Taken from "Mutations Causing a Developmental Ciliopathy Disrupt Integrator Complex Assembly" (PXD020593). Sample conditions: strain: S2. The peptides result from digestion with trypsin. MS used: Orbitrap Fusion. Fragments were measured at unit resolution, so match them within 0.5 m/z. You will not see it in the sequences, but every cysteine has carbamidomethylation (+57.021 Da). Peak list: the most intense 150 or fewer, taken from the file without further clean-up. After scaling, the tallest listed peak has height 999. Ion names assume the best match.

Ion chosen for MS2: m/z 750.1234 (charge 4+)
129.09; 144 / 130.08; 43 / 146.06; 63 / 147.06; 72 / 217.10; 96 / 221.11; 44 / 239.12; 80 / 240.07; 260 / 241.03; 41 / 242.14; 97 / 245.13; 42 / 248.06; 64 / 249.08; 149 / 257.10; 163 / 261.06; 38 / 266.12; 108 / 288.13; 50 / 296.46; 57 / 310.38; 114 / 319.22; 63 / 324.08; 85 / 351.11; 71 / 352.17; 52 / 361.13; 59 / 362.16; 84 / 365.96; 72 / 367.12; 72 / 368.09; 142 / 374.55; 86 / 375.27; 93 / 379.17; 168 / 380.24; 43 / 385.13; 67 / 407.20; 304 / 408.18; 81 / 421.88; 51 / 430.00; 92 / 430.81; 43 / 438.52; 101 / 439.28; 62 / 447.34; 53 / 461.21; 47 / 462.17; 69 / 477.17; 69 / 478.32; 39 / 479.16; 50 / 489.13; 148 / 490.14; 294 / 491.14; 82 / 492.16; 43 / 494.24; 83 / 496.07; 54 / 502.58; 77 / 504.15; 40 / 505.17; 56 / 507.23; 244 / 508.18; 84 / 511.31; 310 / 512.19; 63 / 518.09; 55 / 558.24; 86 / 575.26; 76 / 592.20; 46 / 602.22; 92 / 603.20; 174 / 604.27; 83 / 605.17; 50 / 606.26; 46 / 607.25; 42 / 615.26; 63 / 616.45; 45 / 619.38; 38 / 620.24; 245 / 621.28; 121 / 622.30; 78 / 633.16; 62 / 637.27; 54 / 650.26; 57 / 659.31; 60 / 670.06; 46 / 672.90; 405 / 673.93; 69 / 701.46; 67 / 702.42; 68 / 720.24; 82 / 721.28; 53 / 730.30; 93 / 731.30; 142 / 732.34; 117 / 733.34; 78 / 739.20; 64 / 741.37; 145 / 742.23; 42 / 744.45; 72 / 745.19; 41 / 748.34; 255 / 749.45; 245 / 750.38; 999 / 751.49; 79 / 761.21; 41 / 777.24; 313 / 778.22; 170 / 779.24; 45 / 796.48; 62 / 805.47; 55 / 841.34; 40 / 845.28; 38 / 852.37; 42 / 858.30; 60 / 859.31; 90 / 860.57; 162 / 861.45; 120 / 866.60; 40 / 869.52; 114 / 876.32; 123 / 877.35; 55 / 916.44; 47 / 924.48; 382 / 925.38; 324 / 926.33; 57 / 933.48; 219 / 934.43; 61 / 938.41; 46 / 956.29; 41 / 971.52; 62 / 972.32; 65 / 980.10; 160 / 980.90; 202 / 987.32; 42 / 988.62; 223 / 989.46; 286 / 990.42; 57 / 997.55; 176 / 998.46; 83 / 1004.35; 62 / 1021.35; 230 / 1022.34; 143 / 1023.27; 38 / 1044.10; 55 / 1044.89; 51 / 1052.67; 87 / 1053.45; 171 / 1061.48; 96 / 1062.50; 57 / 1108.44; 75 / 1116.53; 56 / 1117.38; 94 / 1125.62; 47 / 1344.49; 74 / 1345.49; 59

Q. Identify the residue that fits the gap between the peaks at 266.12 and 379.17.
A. Taking the difference yields 113.05, in agreement with leucine or isoleucine (L/I), residue mass 113.08.

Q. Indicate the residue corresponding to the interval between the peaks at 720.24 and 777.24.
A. The difference is 57.00, which corresponds to glycine (G), residue mass 57.02.

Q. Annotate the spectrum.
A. y1 = 147.06 | y3 = 407.20 | y6 = 720.24 | y7 = 777.24 | y9 = 1021.35 | y9^2 = 511.31 | y12^2 = 672.90 | y13^2 = 741.37 | y14^2 = 805.47 | y15^2 = 869.52 | y16^2 = 933.48 | y17^2 = 997.55 | y18^2 = 1061.48 | y19^2 = 1125.62 | b2 = 266.12 | b3 = 379.17 | b4 = 507.23 | b5 = 620.24 | b16^2 = 989.46 | y1-H2O = 129.09 | b2-H2O = 248.06 | b2-NH3 = 249.08 | b3-NH3 = 362.16 | b6-H2O = 730.30 | b6-NH3 = 731.30 | b16-H2O^2 = 980.10 | b7 or b14^2 = 876.32 | y8 or b15^2 = 924.48 | b3 iso1 = 380.24 | y3 iso1 = 408.18 | b4 iso1 = 508.18 | b5 iso1 = 621.28 | y7 iso1 = 778.22 | y9 iso1 = 1022.34

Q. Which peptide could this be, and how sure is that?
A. QHLQLQQQQQQQHPPEPFGGQQPYK
Probability correct: 99%